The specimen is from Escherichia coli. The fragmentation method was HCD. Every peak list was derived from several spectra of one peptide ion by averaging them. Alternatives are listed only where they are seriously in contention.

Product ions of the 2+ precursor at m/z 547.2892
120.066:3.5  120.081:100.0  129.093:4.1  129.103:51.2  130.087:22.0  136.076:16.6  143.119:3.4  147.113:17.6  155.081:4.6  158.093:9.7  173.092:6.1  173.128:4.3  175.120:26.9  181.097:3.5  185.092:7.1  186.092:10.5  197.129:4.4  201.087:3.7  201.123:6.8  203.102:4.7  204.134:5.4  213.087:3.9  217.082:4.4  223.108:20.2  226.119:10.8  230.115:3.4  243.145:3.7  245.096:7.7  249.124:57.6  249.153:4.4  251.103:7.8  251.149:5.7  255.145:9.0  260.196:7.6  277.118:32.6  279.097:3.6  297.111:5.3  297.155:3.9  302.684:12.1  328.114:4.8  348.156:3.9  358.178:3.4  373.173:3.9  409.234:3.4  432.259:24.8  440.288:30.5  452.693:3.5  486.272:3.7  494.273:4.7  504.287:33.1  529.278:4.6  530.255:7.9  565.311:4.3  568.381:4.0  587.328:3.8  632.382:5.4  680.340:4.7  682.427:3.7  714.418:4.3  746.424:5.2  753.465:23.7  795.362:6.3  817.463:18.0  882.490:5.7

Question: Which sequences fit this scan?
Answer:
1. FEANKPM(ox)LK	secure

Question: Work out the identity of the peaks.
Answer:
  120.081 F immonium
  129.103 y1-H2O
  130.087 y1-NH3
  147.113 y1
  158.093 internal AN-CO
  173.092 internal EA-CO
  186.092 internal AN
  201.087 internal EA
  243.145 internal NK
  245.096 internal PM(ox)
  249.124 a2
  260.196 y2
  277.118 b2
  348.156 b3
  358.178 internal PM(ox)L
  409.234 y7²⁺
  440.288 y4-CH4SO
  486.272 y4-H2O
  504.287 y4
  568.381 y5-CH4SO
  632.382 y5
  682.427 y6-CH4SO
  746.424 y6
  753.465 y7-CH4SO
  817.463 y7